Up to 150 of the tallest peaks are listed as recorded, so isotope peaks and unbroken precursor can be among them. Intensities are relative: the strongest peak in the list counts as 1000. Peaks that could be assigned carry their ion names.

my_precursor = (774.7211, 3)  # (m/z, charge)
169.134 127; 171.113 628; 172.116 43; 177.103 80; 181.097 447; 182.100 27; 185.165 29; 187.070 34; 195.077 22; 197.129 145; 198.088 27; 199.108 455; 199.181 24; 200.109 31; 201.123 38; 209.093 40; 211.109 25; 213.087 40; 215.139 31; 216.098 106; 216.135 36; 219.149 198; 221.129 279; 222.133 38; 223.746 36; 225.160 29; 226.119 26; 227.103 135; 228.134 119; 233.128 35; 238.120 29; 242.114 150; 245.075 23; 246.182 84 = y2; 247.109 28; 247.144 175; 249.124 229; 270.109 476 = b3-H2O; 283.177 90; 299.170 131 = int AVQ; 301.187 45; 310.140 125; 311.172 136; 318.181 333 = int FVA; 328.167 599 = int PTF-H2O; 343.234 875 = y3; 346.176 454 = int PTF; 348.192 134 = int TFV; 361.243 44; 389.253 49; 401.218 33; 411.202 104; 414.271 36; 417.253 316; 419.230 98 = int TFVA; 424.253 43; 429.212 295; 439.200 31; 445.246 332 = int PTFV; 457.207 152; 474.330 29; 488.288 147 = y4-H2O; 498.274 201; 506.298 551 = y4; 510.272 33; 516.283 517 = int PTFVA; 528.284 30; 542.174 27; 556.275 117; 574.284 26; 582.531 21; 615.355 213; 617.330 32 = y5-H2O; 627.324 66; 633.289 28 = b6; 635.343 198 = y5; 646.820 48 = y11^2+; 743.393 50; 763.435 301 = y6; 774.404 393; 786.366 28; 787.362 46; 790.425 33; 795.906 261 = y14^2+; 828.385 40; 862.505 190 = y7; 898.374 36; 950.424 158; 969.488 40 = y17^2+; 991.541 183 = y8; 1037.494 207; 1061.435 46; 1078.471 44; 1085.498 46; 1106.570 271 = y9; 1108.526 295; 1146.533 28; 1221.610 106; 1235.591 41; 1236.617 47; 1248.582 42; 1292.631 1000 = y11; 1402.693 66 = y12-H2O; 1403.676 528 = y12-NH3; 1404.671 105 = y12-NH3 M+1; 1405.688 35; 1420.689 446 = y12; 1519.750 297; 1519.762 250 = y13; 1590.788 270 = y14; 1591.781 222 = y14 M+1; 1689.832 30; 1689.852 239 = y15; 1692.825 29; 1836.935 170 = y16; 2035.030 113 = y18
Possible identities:
  GTEPTFVAVQGEDEVKEYPVK: very strong, 99%
PTMs: none
Formula: C104H160N24O36
Calculated mass: 2321.1427 Da
Precursor mass error: -0.5 ppm
Measured neutral mass: 2321.141 Da
Peptide ends: one end was not made by the enzyme

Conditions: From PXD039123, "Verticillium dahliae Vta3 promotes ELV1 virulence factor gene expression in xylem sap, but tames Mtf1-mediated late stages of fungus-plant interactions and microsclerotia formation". Sample species: Verticillium dahliae JR2. Mycelium grown 5 days in potato dextrose medium; protein extraction, GFP-Trap agarose pull-down, chloroform-methanol extraction, trypsin digest with RapiGest, StageTip cleanup; nanoLC-MS/MS on Q Exactive HF (HCD), MaxQuant/Perseus label-free analysis. The sample: strain: JR2; material: mycelium; medium: potato dextrose medium; time: 5 days growth; extract: GFP-Trap pull-down eluate. Enzyme used for proteolysis: trypsin. Acquisition instrument: Q Exactive HF. Fragments with a clear isotope pattern were recalculated as singly charged ions.